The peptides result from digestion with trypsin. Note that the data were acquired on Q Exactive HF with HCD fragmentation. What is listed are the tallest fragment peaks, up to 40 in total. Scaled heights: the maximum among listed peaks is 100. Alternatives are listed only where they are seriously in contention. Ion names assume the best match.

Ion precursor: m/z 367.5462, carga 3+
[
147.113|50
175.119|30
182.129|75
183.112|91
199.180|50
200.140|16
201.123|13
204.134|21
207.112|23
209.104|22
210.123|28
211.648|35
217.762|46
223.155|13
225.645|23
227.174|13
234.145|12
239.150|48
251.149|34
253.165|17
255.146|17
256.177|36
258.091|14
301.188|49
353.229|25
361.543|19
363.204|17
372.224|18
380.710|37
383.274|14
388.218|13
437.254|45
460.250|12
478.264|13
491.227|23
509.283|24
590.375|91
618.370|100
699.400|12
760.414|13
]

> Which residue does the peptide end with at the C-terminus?
Lysine, written K.

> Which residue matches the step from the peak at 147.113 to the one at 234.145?
The gap equals 87.032 and corresponds to serine (S), which has a residue mass of 87.032.

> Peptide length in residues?
It contains 9 residues.

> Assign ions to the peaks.
ion	m/z
y1 +K	147.113
y2 +S	234.145
y4 +PC(cam)	491.227
y6 +IR	760.414
y6++	380.710
y7++ +L	437.254
b2-H2O	210.123
a2	200.140
prec-H2O+++	361.543
int(LIR)	383.274

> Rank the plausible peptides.
QVLIRPC(cam)SK
Match probability: 99%

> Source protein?
Small ribosomal subunit protein uS8 (RPS15A, Q76I82), residues 24 to 32 (shared; other genes: 5).

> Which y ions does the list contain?
y1, y2, y4, y6 and y7.

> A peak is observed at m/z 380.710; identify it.
m/z 380.710 corresponds to y6++, i.e. the last 6 residues (IRPCSK), charge 2+.